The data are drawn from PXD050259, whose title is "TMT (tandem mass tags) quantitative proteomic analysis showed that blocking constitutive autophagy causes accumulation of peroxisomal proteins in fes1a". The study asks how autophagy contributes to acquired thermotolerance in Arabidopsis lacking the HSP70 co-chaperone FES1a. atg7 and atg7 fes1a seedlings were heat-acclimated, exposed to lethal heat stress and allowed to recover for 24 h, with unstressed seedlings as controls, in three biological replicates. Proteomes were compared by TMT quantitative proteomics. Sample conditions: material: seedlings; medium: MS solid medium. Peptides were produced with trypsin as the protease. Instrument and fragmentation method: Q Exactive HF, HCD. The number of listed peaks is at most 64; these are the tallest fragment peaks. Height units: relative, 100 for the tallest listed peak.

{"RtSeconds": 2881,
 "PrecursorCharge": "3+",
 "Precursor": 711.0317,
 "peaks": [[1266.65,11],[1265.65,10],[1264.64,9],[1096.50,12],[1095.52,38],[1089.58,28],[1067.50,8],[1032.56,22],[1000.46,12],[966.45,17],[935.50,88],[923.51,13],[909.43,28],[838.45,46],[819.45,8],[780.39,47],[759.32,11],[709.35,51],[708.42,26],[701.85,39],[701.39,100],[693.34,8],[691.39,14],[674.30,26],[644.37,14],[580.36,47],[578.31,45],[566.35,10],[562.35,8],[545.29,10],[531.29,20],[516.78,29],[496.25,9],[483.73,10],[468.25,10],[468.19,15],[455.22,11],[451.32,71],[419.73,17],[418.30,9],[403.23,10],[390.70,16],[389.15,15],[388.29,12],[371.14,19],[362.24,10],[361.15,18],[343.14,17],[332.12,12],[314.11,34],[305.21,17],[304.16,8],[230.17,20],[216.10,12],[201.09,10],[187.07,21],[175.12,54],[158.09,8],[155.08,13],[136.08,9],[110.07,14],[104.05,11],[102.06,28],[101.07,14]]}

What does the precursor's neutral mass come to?
It is 2130.073 Da, since (m/z − 1.00728) × 3 gives that value.

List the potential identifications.
- (tmtpro)-GTDMAEGELSQQEK(tmtpro): 99%

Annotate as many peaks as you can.
101.07	Imm-Q
102.06	Imm-E
104.05	Imm-M
305.21	cleaved tag
332.12	internal MAE
362.24	b1+
389.15	internal MAEG
451.32	y1+
562.35	y2-H2O+
578.31	b3+
580.36	y2+
691.39	y3-NH3+
708.42	y3+
709.35	b4+
780.39	b5+
819.45	y4-NH3+
909.43	b6+
923.51	y5+
966.45	b7+

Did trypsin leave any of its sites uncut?
Zero missed sites.

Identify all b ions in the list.
b1, b3, b4, b5, b6 and b7.

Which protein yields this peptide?
E3 ubiquitin-protein ligase RGLG4 (RGLG4, Q9SAL0), residues 215 to 228 (shared; other genes: 3).